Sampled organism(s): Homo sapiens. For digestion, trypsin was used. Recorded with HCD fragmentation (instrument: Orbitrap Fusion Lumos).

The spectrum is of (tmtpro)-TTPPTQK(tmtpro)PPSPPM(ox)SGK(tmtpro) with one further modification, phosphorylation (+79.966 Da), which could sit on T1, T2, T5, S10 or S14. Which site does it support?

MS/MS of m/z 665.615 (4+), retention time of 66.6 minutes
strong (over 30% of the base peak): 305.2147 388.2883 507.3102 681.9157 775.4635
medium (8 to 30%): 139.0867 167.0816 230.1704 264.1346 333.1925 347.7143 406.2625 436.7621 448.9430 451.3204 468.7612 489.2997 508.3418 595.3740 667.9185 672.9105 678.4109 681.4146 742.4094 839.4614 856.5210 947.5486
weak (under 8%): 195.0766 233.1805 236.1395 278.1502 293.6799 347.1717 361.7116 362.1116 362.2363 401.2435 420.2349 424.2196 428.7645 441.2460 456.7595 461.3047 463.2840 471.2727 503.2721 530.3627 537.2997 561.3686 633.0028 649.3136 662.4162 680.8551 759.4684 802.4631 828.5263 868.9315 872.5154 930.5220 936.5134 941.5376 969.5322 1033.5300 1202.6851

Localized to S10: (tmtpro)-TTPPTQK(tmtpro)PPS(ph)PPM(ox)SGK(tmtpro). The ion evidence from y6^2 at 468.7612, y3 at 595.3740 and y5 at 839.4614 matches a modified S10 and not a modification on S14. S10 accounts for b7^2 at 681.9157, b5 at 802.4631 and b6 at 930.5220, which T5 cannot do. The fragment evidence, b2 at 507.3102, b7^2 at 681.9157 and b5 at 802.4631, agrees with S10 but not with T2.

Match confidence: 99%
Ion assignments:
b7^2 681.9157
b2 507.3102
y5-CH4SO 775.4635
cleaved tag 305.2147
y3 595.3740
y5 839.4614
y2 508.3418
b2-H2O 489.2997
y4-CH4SO 678.4109
b1 406.2625
y1 451.3204
y6^2 468.7612
y6-CH4SO^2 436.7621
y4 742.4094
int PPTQK(tmtpro) 856.5210
b7-H2O^2 672.9105
b5 802.4631
y7-H3PO4^2 503.2721
y6-CH4SO 872.5154
b6 930.5220
y5^2 420.2349
int PPTQ 424.2196
int QK(tmtpro) 561.3686
int PTQK(tmtpro) 759.4684
int K(tmtpro)P 530.3627
y9^2 649.3136
int TQK(tmtpro) 662.4162
y6 936.5134
int PPS(ph) 362.1116